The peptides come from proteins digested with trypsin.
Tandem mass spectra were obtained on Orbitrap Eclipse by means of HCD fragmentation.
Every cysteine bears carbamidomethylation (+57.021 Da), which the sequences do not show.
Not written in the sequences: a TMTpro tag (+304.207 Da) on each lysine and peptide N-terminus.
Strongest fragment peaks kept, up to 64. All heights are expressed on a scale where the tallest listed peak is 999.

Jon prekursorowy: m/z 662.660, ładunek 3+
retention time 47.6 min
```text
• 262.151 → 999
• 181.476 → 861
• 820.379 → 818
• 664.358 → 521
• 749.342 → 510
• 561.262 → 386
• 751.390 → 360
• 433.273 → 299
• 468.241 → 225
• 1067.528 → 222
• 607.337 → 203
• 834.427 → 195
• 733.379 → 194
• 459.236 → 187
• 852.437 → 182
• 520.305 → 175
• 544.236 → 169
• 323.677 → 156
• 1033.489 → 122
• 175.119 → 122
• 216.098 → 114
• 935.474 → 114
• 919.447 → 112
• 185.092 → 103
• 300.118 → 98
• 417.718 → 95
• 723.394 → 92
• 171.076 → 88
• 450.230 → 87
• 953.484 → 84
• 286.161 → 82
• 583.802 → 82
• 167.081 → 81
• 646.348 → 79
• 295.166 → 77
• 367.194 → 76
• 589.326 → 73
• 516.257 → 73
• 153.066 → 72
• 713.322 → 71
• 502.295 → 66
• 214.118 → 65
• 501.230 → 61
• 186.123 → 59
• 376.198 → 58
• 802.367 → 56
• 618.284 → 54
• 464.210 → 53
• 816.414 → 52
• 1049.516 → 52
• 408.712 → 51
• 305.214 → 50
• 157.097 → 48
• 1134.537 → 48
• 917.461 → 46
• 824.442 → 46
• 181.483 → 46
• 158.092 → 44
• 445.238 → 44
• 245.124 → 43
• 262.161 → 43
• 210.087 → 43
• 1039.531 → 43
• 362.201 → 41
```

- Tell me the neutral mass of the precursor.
  1984.958 Da, which is the difference m/z − 1.00728 multiplied by 3.

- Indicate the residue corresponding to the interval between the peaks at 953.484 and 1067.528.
  The match is asparagine (N): gap 114.044, residue mass 114.043.

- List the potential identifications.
  QSSGSTTNVASTPSDSR (99%)

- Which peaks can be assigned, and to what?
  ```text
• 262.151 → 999 [y2+]
• 181.476 → 861 [none]
• 820.379 → 818 [y8+]
• 664.358 → 521 [b4+]
• 749.342 → 510 [y7+]
• 561.262 → 386 [y5+]
• 751.390 → 360 [b5+]
• 433.273 → 299 [b1+]
• 468.241 → 225 [none]
• 1067.528 → 222 [b8+]
• 607.337 → 203 [b3+]
• 834.427 → 195 [b6-H2O+]
• 733.379 → 194 [b5-H2O+]
• 459.236 → 187 [none]
• 852.437 → 182 [b6+]
• 520.305 → 175 [b2+]
• 544.236 → 169 [y5-NH3+]
• 323.677 → 156 [none]
• 1033.489 → 122 [y10+]
• 175.119 → 122 [y1+]
• 216.098 → 114 [int TN]
• 935.474 → 114 [b7-H2O+]
• 919.447 → 112 [y9+]
• 185.092 → 103 [int PS]
• 300.118 → 98 [int PSD]
• 417.718 → 95 [none]
• 723.394 → 92 [a5+]
• 171.076 → 88 [none]
• 450.230 → 87 [none]
• 953.484 → 84 [b7+]
• 286.161 → 82 [none]
• 583.802 → 82 [none]
• 167.081 → 81 [int PS-H2O]
• 646.348 → 79 [b4-H2O+]
• 295.166 → 77 [none]
• 367.194 → 76 [none]
• 589.326 → 73 [b3-H2O+]
• 516.257 → 73 [none]
• 153.066 → 72 [none]
• 713.322 → 71 [none]
• 502.295 → 66 [b2-H2O+]
• 214.118 → 65 [int NV]
• 501.230 → 61 [none]
• 186.123 → 59 [int NV-CO]
• 376.198 → 58 [none]
• 802.367 → 56 [y8-H2O+]
• 618.284 → 54 [none]
• 464.210 → 53 [y4+]
• 816.414 → 52 [none]
• 1049.516 → 52 [b8-H2O+]
• 408.712 → 51 [none]
• 305.214 → 50 [tag ion]
• 157.097 → 48 [int PS-CO]
• 1134.537 → 48 [y11+]
• 917.461 → 46 [none]
• 824.442 → 46 [a6+]
• 181.483 → 46 [none]
• 158.092 → 44 [y1-NH3+]
• 445.238 → 44 [none]
• 245.124 → 43 [y2-NH3+]
• 262.161 → 43 [none]
• 210.087 → 43 [none]
• 1039.531 → 43 [a8+]
• 362.201 → 41 [none]
```

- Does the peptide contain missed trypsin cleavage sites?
  Zero missed sites.

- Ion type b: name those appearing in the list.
  b1, b2, b3, b4, b5, b6, b7 and b8.